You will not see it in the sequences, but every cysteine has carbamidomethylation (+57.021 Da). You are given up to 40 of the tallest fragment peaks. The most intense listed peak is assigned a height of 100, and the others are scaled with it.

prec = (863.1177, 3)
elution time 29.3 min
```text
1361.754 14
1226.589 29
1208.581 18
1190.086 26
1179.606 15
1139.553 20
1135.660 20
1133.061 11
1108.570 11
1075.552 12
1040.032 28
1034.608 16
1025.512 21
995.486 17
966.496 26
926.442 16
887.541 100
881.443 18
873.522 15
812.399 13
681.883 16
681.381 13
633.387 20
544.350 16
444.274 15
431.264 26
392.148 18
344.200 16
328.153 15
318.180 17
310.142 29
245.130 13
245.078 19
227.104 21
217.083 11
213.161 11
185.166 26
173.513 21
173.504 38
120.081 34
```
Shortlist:
  DEFLVHANVNSPETFPFVILGNK, 99%
Modified residues: none; Molecular formula: C120H179N29O35; Theoretical neutral mass: 2586.3118 Da; Mass error: +7.5 ppm; Intensity explained: 69%; Protein: Ypt/Rab-type GTPase YPT7 (YPT7, P32939); Location: 105-127; Residues whose order the peaks leave open: D1-E2, L4-A7, P12-E13, P16-V18, G21-K23
Matched peaks:
ion	m/z
F immonium	120.081
int. LV-CO	185.166
int. LV	213.161
a2	217.083
int. PE	227.104
b2	245.078
int. FP	245.130
int. PET-H2O	310.142
y3	318.180
int. PET	328.153
int. PFV	344.200
b3	392.148
y4	431.264
y8++	444.274
y5	544.350
y12++	681.381
y12++ iso1	681.883
b7	812.399
y8	887.541
b8	926.442
b9	1025.512
y9	1034.608
y10	1135.660
b10	1139.553
b11-H2O	1208.581
b11	1226.589
y12	1361.754

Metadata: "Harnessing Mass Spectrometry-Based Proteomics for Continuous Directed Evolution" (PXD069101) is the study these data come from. The sample under study is from Saccharomyces cerevisiae. Proteolysis was carried out with trypsin. Fragmentation | HCD.